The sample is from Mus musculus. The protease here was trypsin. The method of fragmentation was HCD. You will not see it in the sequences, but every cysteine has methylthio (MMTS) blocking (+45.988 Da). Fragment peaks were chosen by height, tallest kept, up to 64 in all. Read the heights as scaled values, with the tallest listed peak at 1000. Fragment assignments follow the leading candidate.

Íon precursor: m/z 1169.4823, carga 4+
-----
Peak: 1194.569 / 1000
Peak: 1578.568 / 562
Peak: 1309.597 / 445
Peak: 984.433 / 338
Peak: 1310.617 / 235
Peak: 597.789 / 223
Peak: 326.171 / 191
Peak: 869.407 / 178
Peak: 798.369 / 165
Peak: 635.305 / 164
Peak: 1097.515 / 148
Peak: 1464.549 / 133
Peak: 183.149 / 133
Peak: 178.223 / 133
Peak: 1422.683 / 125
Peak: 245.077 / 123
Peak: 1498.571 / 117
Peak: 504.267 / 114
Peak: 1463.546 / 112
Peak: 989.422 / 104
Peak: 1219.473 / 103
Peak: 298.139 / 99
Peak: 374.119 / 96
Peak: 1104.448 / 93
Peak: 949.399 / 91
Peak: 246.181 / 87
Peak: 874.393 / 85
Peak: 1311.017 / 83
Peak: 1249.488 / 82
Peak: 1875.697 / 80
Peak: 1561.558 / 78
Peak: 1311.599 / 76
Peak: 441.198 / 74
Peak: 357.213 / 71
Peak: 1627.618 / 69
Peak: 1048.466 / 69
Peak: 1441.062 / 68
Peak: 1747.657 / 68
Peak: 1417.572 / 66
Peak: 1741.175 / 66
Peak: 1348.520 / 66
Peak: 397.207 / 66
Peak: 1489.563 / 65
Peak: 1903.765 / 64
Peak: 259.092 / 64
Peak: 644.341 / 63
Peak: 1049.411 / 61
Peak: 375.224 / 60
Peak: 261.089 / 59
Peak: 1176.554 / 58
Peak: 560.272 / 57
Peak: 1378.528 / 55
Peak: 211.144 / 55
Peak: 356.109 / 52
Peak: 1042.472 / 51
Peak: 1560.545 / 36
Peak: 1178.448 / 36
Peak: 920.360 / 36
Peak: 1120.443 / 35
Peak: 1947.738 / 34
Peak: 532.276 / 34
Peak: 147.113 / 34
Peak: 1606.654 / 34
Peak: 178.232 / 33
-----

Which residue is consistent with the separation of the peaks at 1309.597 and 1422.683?
Gap 113.086: leucine or isoleucine (L/I), residue mass 113.084.

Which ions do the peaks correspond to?
147.11 [y1], 183.15 [PL-CO internal], 211.14 [PL internal], 245.08 [ED internal], 246.18 [y2], 259.09 [EE internal], 261.09 [EM internal], 298.14 [PAE internal], 326.17 [LDP internal], 356.11 [EDE-H2O internal], 357.21 [y3-H2O], 374.12 [EDE internal], 375.22 [y3], 397.21 [PLDA internal], 441.20 [DPLD internal], 504.27 [y4], 560.27 [PLDAY internal], 597.79 [y10++], 635.31 [y5], 644.34 [b5], 798.37 [y6], 869.41 [y7], 874.39 [b7], 984.43 [y8], 989.42 [b8], 1097.52 [y9], 1104.45 [b9], 1176.55 [y10-H2O], 1194.57 [y10], 1219.47 [b10], 1309.60 [y11], 1348.52 [b11], 1422.68 [y12], 1463.55 [b12], 1464.55 [b12 iso1], 1489.56 [b26-NH3++], 1578.57 [b13], 1741.18 [b30++], 1875.70 [b16], 1903.77 [b33++]

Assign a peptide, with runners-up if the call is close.
KWSLEDDDDDEDDPAEAEKEGTEMEDEELDPLDAYMEEVK [0.99]

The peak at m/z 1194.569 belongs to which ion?
The peak at m/z 1194.569 comes from y10, that is, the last 10 residues (PLDAYMEEVK), charge 1+.